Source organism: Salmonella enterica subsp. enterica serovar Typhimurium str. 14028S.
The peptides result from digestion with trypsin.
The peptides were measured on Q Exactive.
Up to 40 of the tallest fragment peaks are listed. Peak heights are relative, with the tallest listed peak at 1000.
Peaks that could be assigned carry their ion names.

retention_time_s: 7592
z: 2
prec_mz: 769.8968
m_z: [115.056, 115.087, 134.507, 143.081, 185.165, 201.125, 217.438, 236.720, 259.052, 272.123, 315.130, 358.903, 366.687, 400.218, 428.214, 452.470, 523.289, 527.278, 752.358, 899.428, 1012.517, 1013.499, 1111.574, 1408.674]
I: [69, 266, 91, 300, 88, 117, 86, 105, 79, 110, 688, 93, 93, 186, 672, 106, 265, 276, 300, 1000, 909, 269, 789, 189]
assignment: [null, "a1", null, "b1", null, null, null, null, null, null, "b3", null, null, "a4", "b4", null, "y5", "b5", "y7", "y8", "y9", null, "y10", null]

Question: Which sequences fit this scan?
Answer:
  [Carbamyl]-VGDIVIFNDGYGVK, strong